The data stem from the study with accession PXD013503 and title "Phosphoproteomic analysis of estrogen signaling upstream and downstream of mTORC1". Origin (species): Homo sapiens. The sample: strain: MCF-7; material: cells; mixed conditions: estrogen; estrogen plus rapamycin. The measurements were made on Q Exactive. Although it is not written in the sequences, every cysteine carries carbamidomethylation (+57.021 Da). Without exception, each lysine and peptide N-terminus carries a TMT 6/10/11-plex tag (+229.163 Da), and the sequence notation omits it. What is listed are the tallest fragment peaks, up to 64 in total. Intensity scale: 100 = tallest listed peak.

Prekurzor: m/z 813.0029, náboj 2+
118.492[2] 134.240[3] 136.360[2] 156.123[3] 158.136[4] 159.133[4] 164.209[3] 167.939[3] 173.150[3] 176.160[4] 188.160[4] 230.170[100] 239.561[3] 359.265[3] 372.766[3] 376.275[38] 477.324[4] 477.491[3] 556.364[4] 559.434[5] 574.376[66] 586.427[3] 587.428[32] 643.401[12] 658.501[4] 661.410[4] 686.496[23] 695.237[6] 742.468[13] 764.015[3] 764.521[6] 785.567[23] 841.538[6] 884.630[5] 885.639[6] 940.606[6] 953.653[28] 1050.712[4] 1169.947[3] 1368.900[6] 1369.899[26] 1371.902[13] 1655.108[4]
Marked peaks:
y1 +K 376.275
y2 +T 477.324
y3 +P 574.376
b1 +K 587.428
b2 +V 686.496
b3 +V 785.567
b4 +V 884.630
y3-H2O 556.364
y4-H3PO4 643.401
y5-H3PO4 742.468
y6-H3PO4 841.538
y7-H3PO4 940.606
b5-H3PO4 953.653
b6-H3PO4 1050.712
a1 559.434
a2 658.501
precursor-H3PO4++ 764.015
tag ion 230.170
Best candidate: KVVVS[Phospho]PTK
Match confidence: 0.99
Could also be: none found
Molecular formula: C63[13C]12H133N13[15N]3O20P
Explained intensity: 75%
Backbone bonds with an ion: 7 of 7
From protein: Nucleolin (NCL, P19338)
Location: 63-70
Neutral mass: 1623.991 Da
Order taken from the database: none